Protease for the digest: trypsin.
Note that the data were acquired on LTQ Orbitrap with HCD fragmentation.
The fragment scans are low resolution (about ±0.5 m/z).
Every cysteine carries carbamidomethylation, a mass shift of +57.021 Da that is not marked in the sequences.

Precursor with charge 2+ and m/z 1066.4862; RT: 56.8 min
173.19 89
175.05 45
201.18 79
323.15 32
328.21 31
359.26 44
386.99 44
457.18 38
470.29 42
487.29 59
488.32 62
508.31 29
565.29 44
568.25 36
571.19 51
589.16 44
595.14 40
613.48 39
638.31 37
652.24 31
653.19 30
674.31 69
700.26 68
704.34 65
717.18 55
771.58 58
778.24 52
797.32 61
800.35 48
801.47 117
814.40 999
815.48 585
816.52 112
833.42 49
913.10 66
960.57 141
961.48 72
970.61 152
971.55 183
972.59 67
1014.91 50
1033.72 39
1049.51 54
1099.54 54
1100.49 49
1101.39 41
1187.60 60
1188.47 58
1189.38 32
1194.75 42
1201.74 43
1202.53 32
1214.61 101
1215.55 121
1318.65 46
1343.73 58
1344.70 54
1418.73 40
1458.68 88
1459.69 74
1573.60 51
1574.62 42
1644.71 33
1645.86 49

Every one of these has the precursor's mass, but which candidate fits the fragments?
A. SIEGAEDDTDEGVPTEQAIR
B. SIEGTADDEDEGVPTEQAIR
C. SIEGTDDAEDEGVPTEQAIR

B. How many b and y ions does each candidate match? 14 for A, 20 for B and 17 for C.

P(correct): 99%
Ion assignments:
173.19	a2
175.05	y1
201.18	b2
487.29	y4
488.32	b5
674.31	b7
814.40	y7
815.48	y7 M+1
970.61	y9
1099.54	y10
1214.61	y11
1318.65	b13
1343.73	y12
1344.70	y12 M+1
1458.68	y13
1459.69	y13 M+1
1644.71	y15